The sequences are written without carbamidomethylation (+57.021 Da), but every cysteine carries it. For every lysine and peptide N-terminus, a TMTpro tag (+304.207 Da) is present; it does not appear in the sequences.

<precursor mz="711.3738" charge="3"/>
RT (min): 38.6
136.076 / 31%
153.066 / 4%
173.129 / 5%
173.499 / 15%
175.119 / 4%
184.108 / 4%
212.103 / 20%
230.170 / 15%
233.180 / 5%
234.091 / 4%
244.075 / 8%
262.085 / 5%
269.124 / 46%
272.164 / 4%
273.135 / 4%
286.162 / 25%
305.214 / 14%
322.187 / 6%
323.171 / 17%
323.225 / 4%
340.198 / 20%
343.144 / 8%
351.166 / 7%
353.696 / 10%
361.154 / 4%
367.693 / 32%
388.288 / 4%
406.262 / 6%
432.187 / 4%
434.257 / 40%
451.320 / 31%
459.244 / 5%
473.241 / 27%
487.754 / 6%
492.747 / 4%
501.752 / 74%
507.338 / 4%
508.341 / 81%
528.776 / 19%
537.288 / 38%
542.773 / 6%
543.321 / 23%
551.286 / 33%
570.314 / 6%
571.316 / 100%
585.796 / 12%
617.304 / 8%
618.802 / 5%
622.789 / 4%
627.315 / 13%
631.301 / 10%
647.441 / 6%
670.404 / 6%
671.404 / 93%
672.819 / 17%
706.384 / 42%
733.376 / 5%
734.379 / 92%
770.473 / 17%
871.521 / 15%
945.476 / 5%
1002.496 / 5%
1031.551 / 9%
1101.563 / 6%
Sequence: EHYPNGVCTVYGK
Confidence: confident, 99%
Matched intensity: 79%
Bond coverage: 11 of 12
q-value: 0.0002
Taxon: Rattus norvegicus
Measured neutral mass: 2131.100 Da
Residues whose order the peaks leave open: P4-N5
Peak identities: 571.316 b2, 671.404 y3, 734.379 b3, 508.341 y2, 501.752 b6^2+, 269.124 int(PNG), 706.384 a3, 434.257 b1, 551.286 b7^2+, 367.693 b3^2+, 451.320 y1, 136.076 imm Y, 473.241 b5^2+, 286.162 b2^2+, 543.321 a2, 212.103 int(PN), 770.473 y4, 672.819 b9-H2O^2+, 871.521 y5, 305.214 whole tag, 631.301 b8^2+, 1031.551 y6, 343.144 int(VCT-H2O), 244.075 int(CT-H2O), 1101.563 b7, 406.262 a1, 542.773 b7-NH3^2+, 1002.496 b6, 262.085 int(CT), 945.476 b5, 432.187 int(YPNG), 622.789 b8-NH3^2+, 184.108 int(PN-CO), 234.091 int(CT-CO), 361.154 int(VCT), 492.747 b6-H2O^2+

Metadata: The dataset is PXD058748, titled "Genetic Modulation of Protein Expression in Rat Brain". The analysed material came from Rattus norvegicus. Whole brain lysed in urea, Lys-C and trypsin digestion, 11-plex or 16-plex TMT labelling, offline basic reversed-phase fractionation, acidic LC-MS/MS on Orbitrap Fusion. Conditions of this sample: material: whole brain. Cleavage enzyme: trypsin. Acquired on Orbitrap Fusion with HCD.